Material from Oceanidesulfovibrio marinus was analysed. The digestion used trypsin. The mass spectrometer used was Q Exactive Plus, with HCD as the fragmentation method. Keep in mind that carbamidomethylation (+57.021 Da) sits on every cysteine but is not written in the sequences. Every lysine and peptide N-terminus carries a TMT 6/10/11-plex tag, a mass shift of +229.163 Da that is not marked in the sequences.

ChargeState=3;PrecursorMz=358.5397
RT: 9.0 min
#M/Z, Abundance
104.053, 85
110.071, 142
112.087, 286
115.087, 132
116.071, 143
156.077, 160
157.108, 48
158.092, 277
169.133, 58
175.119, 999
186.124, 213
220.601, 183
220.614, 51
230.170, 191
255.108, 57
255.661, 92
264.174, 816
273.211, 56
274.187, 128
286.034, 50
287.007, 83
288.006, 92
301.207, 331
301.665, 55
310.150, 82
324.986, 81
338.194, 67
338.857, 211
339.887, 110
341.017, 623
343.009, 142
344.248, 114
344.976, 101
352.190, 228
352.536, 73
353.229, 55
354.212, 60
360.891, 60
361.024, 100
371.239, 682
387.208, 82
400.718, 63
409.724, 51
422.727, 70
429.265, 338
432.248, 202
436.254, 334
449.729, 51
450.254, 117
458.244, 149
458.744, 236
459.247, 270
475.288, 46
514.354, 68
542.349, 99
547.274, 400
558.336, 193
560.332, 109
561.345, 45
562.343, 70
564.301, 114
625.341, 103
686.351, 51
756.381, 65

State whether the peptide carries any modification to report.
No modification to report.

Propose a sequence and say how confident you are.
  AMDRPVR, probability 0.90

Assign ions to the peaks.
104.053 (M immonium), 112.087 (R-NH3 immonium), 157.108 (y1-H2O), 158.092 (y1-NH3), 175.119 (y1), 186.124 (y3++), 230.170 (cleaved tag), 255.661 (y4-NH3++), 264.174 (y4++), 273.211 (a1), 274.187 (y2), 301.207 (b1), 352.190 (b4++), 352.536 (parent-H2O+++), 353.229 (y3-H2O), 354.212 (y3-NH3), 371.239 (y3), 387.208 (y6++), 400.718 (b5++), 432.248 (b2), 450.254 (b6++), 547.274 (b3), 625.341 (y5-NH3), 686.351 (b4-NH3), 756.381 (y6-NH3)

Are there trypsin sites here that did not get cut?
Count: 0.

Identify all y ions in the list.
y1, y2, y3, y4 and y6.

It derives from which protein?
UDP-N-acetylmuramoylalanine--D-glutamate ligase (murD, A0A6P1ZN46), residues 325 to 331.